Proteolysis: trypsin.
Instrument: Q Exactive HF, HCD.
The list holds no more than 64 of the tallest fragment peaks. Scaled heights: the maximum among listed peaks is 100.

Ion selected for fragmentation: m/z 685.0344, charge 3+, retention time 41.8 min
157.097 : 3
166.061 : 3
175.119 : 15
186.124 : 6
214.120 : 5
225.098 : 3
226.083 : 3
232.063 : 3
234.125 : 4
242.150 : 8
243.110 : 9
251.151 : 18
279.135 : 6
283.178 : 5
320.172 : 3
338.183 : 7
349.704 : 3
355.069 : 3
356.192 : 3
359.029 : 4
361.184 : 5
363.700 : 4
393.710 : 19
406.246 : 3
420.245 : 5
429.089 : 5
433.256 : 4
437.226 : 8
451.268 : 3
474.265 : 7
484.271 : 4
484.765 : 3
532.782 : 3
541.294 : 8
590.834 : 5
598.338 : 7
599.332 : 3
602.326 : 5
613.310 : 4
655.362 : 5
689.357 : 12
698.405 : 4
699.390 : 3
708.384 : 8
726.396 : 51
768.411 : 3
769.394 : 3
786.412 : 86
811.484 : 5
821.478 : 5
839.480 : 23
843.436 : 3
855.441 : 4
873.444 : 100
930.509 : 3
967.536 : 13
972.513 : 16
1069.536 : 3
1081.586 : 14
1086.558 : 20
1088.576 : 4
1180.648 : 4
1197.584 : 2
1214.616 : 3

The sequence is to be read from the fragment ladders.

Precursor at m/z 685.0344 and 3+, hence neutral mass 2052.081 Da.

y series read C-terminus first; origin at water plus a proton (19.018):
y1 175.119: +156.101 = R
y? 361.184: +186.065 = a gap that may be W, or A + D, or E + G (this step gives no order)
y? 474.265: +113.081 = L/I
y? 602.326: +128.061 = Q
y? 689.357: +87.031 = S
y? 786.412: +97.055 = P
y? 873.444: +87.032 = S
y? 972.513: +99.069 = V
y? 1086.558: +114.045 = N
y? 1214.616: +128.058 = Q
MH+ minus the last y ion: 838.47 = a gap, not read here

b ladder as read from the N-terminus, with a proton (1.007) as the base:
b2 251.151: +250.144 = a gap that may be H + L/I (this step gives no order)
b3 338.183: +87.032 = S
b4 451.268: +113.085 = L/I
b5 598.338: +147.070 = F
b6 655.362: +57.024 = G
b7 726.396: +71.034 = A
b8 839.480: +113.084 = L/I
b9 967.536: +128.056 = Q
b10 1081.586: +114.050 = N
b11 1180.648: +99.062 = V

So far the sequence reads (250.144 Da)SLFGALQNVSPSQL(186.065 Da)R, with masses in place of the unread parts. L = Leu or Ile.

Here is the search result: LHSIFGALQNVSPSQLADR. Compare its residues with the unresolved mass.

The gap of 250.144 is LH, calculated 250.143.
The gap of 186.065 is AD, calculated 186.064.
Total: 2052.075 Da calculated, 2052.081 Da from the precursor.

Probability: 99%
Annotation: 175.119 y1+, 361.184 y3+, 474.265 y4+, 602.326 y5+, 689.357 y6+, 786.412 y7+, 393.710 y7++, 873.444 y8+, 437.226 y8++, 972.513 y9+, 1086.558 y10+, 1214.616 y11+, 251.151 b2+, 338.183 b3+, 451.268 b4+, 598.338 b5+, 655.362 b6+, 726.396 b7+, 363.700 b7++, 839.480 b8+, 420.245 b8++, 967.536 b9+, 484.271 b9++, 1081.586 b10+, 541.294 b10++, 1180.648 b11+, 590.834 b11++, 855.441 y8-H2O+, 1069.536 y10-NH3+, 1197.584 y11-NH3+, 320.172 b3-H2O+, 433.256 b4-H2O+, 708.384 b7-H2O+, 532.782 b10-NH3++, 698.405 a7+, 811.484 a8+, 186.124 NV-CO internal, 214.120 NV internal, 225.098 HS internal, 242.150 LQ internal, 243.110 QN internal, 356.192 LQN internal